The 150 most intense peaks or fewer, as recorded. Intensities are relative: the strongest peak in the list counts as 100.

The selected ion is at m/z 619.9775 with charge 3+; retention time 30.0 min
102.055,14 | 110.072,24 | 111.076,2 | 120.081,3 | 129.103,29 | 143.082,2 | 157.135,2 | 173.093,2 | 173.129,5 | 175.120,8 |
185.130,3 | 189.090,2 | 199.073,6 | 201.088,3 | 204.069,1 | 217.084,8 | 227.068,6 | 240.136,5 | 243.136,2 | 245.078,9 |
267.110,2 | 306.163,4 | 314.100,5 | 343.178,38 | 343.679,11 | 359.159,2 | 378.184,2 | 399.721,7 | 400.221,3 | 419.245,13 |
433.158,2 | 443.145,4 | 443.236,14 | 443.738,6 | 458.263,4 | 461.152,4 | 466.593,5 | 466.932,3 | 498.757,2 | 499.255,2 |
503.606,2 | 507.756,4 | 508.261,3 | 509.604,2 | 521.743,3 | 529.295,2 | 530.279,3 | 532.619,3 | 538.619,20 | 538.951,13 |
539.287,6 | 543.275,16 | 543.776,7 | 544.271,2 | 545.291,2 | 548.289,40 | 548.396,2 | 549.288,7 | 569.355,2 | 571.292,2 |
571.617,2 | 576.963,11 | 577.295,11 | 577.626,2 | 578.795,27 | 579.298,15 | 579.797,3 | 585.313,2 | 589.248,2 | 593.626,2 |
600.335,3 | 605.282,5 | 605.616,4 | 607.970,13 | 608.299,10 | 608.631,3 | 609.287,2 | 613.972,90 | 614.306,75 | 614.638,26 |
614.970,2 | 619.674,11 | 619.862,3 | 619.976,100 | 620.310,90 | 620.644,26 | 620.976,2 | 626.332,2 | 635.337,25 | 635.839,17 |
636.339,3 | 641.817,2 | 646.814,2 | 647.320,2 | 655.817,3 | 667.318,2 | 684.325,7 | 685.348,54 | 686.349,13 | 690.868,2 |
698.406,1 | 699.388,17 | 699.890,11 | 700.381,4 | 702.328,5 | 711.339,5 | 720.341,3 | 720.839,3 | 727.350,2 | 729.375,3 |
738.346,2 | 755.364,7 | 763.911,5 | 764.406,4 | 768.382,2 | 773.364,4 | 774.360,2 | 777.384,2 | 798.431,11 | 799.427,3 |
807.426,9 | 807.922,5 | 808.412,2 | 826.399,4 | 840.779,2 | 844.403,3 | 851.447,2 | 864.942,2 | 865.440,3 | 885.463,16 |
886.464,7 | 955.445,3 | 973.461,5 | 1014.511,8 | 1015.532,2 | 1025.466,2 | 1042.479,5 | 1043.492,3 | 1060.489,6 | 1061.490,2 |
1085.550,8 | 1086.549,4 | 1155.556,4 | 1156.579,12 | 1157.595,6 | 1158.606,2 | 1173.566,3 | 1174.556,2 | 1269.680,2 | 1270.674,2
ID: EDSEKLAAESLHELMR
Assignment confidence: almost certain
Other candidates: nothing close
Mods: none; Theoretical neutral mass: 1856.8938 Da; Precursor mass error: +9.1 ppm; Matched intensity: 87%; Backbone bonds with an ion: 15 of 15; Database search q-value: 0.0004; From protein: Adenylylsulfate reductase subunit A (SAMN02745219_03058, A0A1M6L506); Precursor neutral mass: 1856.911 Da
Fragment assignments: {"102.055": "a1", "110.072": "imm(H)", "111.076": "imm(H) isotope", "143.082": "int(AA)", "157.135": "int(LA-CO)", "173.093": "int(AE-CO)", "175.120": "y1", "185.130": "int(LA)", "201.088": "int(AE)", "217.084": "a2", "227.068": "b2-H2O", "243.136": "int(EL)", "245.078": "b2", "267.110": "int(HE)", "306.163": "y2", "314.100": "b3-H2O", "343.178": "y5(2+)", "343.679": "y5(2+) isotope", "359.159": "int(AAES)", "378.184": "b7-H2O(2+)", "399.721": "y6(2+)", "400.221": "y6(2+) isotope", "419.245": "y3", "433.158": "a4", "443.145": "b4-H2O", "443.236": "y7(2+)", "443.738": "y7(2+) isotope", "458.263": "int(SEKL)", "461.152": "b4", "498.757": "y8-H2O(2+)", "499.255": "y8-H2O(2+) isotope", "507.756": "y8(2+)", "508.261": "y8(2+) isotope", "509.604": "y13(3+)", "521.743": "b10-H2O(2+)", "530.279": "y4-H2O", "538.619": "y14(3+)", "538.951": "y14(3+) isotope", "539.287": "y14(3+) 2nd isotope", "543.275": "y9(2+)", "543.776": "y9(2+) isotope", "548.289": "y4", "549.288": "y4 isotope", "576.963": "y15(3+)", "577.295": "y15(3+) isotope", "577.626": "y15(3+) 2nd isotope", "578.795": "y10(2+)", "579.298": "y10(2+) isotope", "579.797": "y10(2+) 2nd isotope", "589.248": "b5", "613.972": "p-H2O(3+)", "614.306": "p-H2O(3+) isotope", "614.638": "p-H2O(3+) 2nd isotope", "614.970": "p-H2O(3+) 3rd isotope", "619.976": "p(3+)", "620.310": "p(3+) isotope", "620.644": "p(3+) 2nd isotope", "620.976": "p(3+) 3rd isotope", "626.332": "y11-H2O(2+)", "635.337": "y11(2+)", "635.839": "y11(2+) isotope", "636.339": "y11(2+) 2nd isotope", "646.814": "b12-H2O(2+)", "647.320": "b12-H2O(2+) isotope", "655.817": "b12(2+)", "684.325": "b6-H2O", "685.348": "y5", "686.349": "y5 isotope", "690.868": "y12-NH3(2+)", "699.388": "y12(2+)", "699.890": "y12(2+) isotope", "702.328": "b6", "711.339": "b13-H2O(2+)", "720.341": "b13(2+)", "720.839": "b13(2+) isotope", "755.364": "b7-H2O", "763.911": "y13(2+)", "764.406": "y13(2+) isotope", "768.382": "b14-NH3(2+)", "773.364": "b7", "798.431": "y6", "799.427": "y6 isotope", "807.426": "y14(2+)", "807.922": "y14(2+) isotope", "826.399": "b8-H2O", "844.403": "b8", "864.942": "y15(2+)", "865.440": "y15(2+) isotope", "885.463": "y7", "886.464": "y7 isotope", "955.445": "b9-H2O", "973.461": "b9", "1014.511": "y8", "1042.479": "b10-H2O", "1043.492": "b10-H2O isotope", "1060.489": "b10", "1061.490": "b10 isotope", "1085.550": "y9", "1086.549": "y9 isotope", "1155.556": "b11-H2O", "1156.579": "y10", "1173.566": "b11", "1269.680": "y11", "1270.674": "y11 isotope"}

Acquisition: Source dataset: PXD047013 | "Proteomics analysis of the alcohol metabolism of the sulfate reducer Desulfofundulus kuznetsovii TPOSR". Organism(s): Desulfofundulus sp. TPOSR. Sample details: strain: TPOSR (DSM 110707); genome: GCF_011393055.1; material: cells; treatment: methanol (20 mM) as electron donor; time: mid-exponential phase. Digestion of the proteins employed trypsin. Precursors were fragmented using HCD; instrument: Orbitrap Exploris 480.